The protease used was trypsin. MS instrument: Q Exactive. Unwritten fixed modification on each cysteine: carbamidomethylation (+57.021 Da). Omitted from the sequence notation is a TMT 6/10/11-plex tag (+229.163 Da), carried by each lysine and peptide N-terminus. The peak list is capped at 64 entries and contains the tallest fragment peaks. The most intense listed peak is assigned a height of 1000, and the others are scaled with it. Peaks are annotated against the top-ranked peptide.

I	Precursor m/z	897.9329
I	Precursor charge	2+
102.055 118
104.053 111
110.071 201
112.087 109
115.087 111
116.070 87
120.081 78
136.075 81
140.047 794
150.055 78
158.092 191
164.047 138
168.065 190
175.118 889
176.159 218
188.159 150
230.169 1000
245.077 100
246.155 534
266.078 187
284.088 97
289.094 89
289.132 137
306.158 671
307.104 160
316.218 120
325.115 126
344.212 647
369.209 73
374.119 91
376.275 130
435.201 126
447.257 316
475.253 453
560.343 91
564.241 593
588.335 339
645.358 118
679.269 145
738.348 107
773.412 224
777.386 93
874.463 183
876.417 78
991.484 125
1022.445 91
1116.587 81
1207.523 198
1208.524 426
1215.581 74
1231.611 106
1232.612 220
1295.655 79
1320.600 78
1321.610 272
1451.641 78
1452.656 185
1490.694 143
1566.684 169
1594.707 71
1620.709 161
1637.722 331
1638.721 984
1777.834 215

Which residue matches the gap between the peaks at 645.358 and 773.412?
The observed gap, 128.054, agrees with the residue mass of glutamine (Q), 128.059.

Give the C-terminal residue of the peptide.
R, arginine.

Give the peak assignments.
102.055 -> immonium E, 104.053 -> immonium M, 112.087 -> immonium R-NH3, 158.092 -> y1-NH3, 175.118 -> y1, 230.169 -> cleaved tag, 245.077 -> internal ED, 289.132 -> y2-NH3, 306.158 -> y2, 316.218 -> a1, 344.212 -> b1, 374.119 -> internal EDE, 435.201 -> y3, 447.257 -> a2, 475.253 -> b2, 560.343 -> a3, 564.241 -> y4, 588.335 -> b3, 645.358 -> b4, 679.269 -> y5, 773.412 -> b5, 874.463 -> b6, 1022.445 -> y8, 1116.587 -> b8, 1207.523 -> y10, 1231.611 -> b9, 1320.600 -> y11, 1451.641 -> y12

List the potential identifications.
NMLGQTLEDEEMR (confidence 0.99)

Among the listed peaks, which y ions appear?
y1, y2, y3, y4, y5, y8, y10, y11 and y12.

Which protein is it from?
Uncharacterized protein (NEMVEDRAFT_v1g180953, A7RQZ2), residues 8 to 20.

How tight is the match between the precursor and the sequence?
The mass error is +1.2 ppm, as the calculated m/z is 897.9318.